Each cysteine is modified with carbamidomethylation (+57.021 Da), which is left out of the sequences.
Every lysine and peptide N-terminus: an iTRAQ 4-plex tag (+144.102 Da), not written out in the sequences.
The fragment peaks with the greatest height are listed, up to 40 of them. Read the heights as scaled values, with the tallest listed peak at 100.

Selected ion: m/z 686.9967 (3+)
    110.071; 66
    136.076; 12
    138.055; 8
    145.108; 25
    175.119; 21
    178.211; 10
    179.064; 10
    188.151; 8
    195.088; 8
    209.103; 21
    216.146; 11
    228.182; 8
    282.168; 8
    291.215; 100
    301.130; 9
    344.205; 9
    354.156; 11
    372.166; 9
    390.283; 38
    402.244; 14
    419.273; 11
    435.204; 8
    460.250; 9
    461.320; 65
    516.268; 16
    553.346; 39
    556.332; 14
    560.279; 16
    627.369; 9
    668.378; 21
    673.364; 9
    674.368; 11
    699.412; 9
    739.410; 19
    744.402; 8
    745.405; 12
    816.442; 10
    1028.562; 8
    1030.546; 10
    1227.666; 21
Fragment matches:
mz,ion
291.215,y1 +K
390.283,y2 +V
553.346,y3 +Y
668.378,y4 +D
739.410,y5 +A
1030.546,y8 +PGH
282.168,b1 +H
516.268,b3 +YA
435.204,b6²⁺ +HTD
195.088,int. GH
209.103,int. AH
372.166,int. YAH
110.071,imm(H)
136.076,imm(Y)
145.108,cleaved tag
Candidates: {"HYAHTDCPGHADYVK": 0.99}
Mods: only the fixed ones
Formula: C85[13C]6H131N25[15N]2O26S
Calculated mass: 2057.9621 Da
Matched intensity: 55%
Backbone bonds with an ion: 9 of 14
Protein: Elongation factor Tu, mitochondrial (Tufm, Q8BFR5)
Residues: 121-135
Taxon: Mus musculus
Precursor neutral mass: 2057.968 Da
Order not shown by the fragments: Y2-A3, H4-D6, P8-H10

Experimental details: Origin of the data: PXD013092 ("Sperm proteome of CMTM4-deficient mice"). The sample derives from Mus musculus. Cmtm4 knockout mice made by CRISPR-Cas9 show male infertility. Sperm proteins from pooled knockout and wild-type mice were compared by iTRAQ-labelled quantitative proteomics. Recorded for this sample: material: sperm; itraq mix: Cmtm4 knockout and wild type. Enzyme: trypsin. The spectra were recorded on Q Exactive.